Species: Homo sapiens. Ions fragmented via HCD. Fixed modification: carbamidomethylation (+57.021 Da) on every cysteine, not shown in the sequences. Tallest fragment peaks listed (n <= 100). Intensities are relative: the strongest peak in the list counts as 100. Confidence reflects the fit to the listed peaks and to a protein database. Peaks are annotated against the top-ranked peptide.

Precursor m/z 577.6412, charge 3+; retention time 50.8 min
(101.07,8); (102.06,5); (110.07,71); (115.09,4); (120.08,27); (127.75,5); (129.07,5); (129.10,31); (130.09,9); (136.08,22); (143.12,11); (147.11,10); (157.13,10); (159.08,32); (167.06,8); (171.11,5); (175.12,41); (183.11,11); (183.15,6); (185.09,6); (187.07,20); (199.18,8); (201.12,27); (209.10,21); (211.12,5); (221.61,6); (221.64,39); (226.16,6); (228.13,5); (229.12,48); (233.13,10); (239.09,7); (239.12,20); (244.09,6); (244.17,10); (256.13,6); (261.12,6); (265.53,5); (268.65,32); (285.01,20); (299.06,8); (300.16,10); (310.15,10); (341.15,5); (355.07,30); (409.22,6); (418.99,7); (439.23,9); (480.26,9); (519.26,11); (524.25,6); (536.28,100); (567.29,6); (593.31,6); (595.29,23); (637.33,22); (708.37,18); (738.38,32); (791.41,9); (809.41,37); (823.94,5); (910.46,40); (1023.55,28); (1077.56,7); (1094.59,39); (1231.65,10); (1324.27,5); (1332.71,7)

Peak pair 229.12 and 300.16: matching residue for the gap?
A residue mass of 71.04, that of alanine (A), matches the observed gap of 71.04.

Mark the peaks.
y1	175.12
y3	439.23
y4	536.28
y4^2	268.65
y6	738.38
y7	809.41
y8	910.46
y9	1023.55
y11	1231.65
b2	229.12
b3	300.16
b6	637.33
b7	708.37
b11	1094.59
y4-17	519.26
y7-18	791.41
y10-17	1077.56
a2	201.12
internal-AV-28	143.12
internal-DA-28	159.08
internal-AV	171.11
internal-DA	187.07
internal-HA	209.10
internal-TH-28	211.12
internal-PY-28	233.13
internal-TH	239.12
internal-PY	261.12
internal-THA	310.15
internal-AVTH	409.22
imm(H)	110.07
imm(Y)	136.08

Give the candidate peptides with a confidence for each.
{"IDAVTHALTATTPYTR": 0.99}

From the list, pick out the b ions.
b2, b3, b6, b7 and b11.

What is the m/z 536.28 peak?
The m/z 536.28 peak is y4, meaning the last 4 residues (PYTR), charge 1+.

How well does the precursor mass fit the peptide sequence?
Theoretical m/z 577.6406; mass error +1.1 ppm.